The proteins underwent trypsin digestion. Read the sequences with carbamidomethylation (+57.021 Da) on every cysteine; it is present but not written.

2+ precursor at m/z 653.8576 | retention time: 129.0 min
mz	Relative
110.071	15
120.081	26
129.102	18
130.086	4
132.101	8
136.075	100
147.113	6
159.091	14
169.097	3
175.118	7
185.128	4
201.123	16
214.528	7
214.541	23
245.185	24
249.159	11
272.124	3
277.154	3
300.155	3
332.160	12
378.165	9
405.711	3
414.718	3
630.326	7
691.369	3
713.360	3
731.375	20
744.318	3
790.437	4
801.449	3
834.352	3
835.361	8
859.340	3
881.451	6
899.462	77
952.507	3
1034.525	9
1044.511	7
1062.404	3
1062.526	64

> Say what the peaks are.
m/z 132.101: y1 +L
m/z 245.185: y2 +I
m/z 630.326: b5
m/z 731.375: b6 +T
m/z 414.718: b7^2 +P
m/z 899.462: b8 +A
m/z 1062.526: b9 +Y
m/z 713.360: b6-18
m/z 405.711: b7-18^2
m/z 881.451: b8-18
m/z 1044.511: b9-18
m/z 1034.525: a9
m/z 169.097: int. PA
m/z 249.159: int. YI-28
m/z 277.154: int. YI
m/z 332.160: int. PAY
m/z 136.075: immonium Y

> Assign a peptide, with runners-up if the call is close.
KVELCTPAYIL [0.99]

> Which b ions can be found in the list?
b5, b6, b7, b8 and b9.

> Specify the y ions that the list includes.
y1 and y2.

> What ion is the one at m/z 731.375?
The peak at m/z 731.375 is assigned to b6, which represents the first 6 residues (KVELCT), charge 1+.

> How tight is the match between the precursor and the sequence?
Expected m/z 653.8574; deviation +0.3 ppm.